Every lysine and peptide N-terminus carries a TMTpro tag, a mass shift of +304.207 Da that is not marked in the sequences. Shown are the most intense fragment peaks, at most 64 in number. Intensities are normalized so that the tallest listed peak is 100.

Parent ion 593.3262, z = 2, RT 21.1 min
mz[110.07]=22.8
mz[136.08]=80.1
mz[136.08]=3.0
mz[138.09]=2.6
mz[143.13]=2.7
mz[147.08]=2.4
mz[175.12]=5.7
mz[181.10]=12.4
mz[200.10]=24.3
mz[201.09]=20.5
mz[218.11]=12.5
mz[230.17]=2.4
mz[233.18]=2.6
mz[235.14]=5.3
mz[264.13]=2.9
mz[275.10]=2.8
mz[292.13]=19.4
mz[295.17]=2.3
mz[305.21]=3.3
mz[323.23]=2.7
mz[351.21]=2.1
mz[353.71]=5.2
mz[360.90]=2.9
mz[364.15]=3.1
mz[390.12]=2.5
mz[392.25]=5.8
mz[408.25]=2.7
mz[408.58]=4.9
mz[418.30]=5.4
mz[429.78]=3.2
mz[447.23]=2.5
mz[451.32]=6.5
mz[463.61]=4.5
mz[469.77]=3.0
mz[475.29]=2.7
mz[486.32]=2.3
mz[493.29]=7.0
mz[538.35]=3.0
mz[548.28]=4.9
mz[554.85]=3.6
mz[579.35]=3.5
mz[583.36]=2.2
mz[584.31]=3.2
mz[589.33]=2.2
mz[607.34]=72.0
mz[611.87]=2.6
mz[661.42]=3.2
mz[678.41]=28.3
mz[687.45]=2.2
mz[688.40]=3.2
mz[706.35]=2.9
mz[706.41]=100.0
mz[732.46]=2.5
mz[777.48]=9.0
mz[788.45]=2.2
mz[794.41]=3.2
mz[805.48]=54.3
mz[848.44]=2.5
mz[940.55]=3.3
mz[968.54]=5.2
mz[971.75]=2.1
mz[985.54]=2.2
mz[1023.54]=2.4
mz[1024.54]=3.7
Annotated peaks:
706.41 b4
136.08 Y immonium
607.34 b3
805.48 b5
678.41 a4
200.10 y2-H2O
201.09 y2-NH3
292.13 YQ internal
218.11 y2
777.48 a5
493.29 b2
392.25 b1
968.54 b6
579.35 a3
305.21 tag ion
940.55 a6
688.40 b4-H2O
794.41 y7
364.15 y3-NH3
264.13 YQ-CO internal
475.29 b2-H2O
589.33 b3-H2O
788.45 b5-NH3
Candidate: STNVVYQA (near certain)
Mods: only the fixed ones; Molecular formula: C46[13C]7H85N11[15N]2O17; Calculated monoisotopic mass: 1184.6362 Da; Error: +1.4 ppm; Intensity explained: 74%; Backbone bonds with an ion: 6 of 7; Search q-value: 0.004; Termini: one end was not made by the enzyme; Residues the ladder does not order: Q7-A8

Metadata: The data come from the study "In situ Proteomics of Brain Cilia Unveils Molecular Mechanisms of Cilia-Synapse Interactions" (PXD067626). The sample material stems from Mus musculus. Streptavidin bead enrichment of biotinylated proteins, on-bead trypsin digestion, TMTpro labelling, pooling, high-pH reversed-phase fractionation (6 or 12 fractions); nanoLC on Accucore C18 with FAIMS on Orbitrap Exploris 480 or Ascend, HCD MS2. Recorded for this sample: extract: streptavidin-enriched biotinylated proteins; fraction: fraction 4. Peptides were produced with trypsin as the protease. Precursor fragmentation: HCD.